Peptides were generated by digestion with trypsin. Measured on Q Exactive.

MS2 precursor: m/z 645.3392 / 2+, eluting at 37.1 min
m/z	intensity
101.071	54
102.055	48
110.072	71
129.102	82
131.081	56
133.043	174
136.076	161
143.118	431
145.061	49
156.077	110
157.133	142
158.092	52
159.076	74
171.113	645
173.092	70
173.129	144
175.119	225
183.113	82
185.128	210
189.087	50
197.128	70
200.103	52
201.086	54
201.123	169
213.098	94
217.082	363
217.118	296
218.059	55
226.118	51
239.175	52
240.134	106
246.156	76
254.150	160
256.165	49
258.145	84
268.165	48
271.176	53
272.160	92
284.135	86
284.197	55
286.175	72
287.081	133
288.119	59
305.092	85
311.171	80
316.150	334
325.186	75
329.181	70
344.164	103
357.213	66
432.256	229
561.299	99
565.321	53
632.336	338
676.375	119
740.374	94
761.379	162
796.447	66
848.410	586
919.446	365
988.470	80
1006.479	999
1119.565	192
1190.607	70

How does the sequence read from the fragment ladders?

Precursor neutral mass is 1288.664 Da (m/z 645.3392, charge state 2+).

y series read C-terminus first; origin at water plus a proton (19.018):
y1 175.119: +156.101 = R
y2 246.156: +71.037 = A
y4 432.256: +186.100 = a mass that would fit S + V
y5 561.299: +129.043 = E
y6 632.336: +71.037 = A
y7 761.379: +129.043 = E
y8 848.410: +87.031 = S
y9 919.446: +71.036 = A
y10 1006.479: +87.033 = S
y11 1119.565: +113.086 = L/I
y12 1190.607: +71.042 = A
Mass difference, last y ion to MH+: 99.06 = V

Here is the b series, read from the N-terminus and starting from a proton (1.007):
b2 171.113: +170.106 = a mass that would fit A + V, or G + L/I
b3 284.197: +113.084 = L/I

Combined: VALSASEAE[186.100]AR. These steps give only the mass of each gap. L stands for leucine or isoleucine, which have the same mass.

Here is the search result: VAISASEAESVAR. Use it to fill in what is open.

Gap 186.100 -> SV (186.100)
The whole peptide comes to 1288.662 Da, against 1288.664 measured.

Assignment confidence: 99%
Fragment annotation: y(1) at 175.119, y(2) at 246.156, y(4) at 432.256, y(5) at 561.299, y(6) at 632.336, y(7) at 761.379, y(8) at 848.410, y(9) at 919.446, y(10) at 1006.479, y(11) at 1119.565, y(12) at 1190.607, b(2) at 171.113, b(3) at 284.197, y(1)-NH3 at 158.092, y(10)-H2O at 988.470, a(2) at 143.118, internal SA-CO at 131.081, internal AI-CO at 157.133, internal SA at 159.076, internal EA-CO at 173.092, internal IS-CO at 173.129, internal IS-H2O at 183.113, internal AI at 185.128, internal SE-CO at 189.087, internal EA at 201.086, internal IS at 201.123, internal SE at 217.082, internal SVA-H2O at 240.134, internal AIS-H2O at 254.150, internal SVA at 258.145, internal AIS at 272.160, internal ASE at 288.119, internal ESV at 316.150, E immonium at 102.055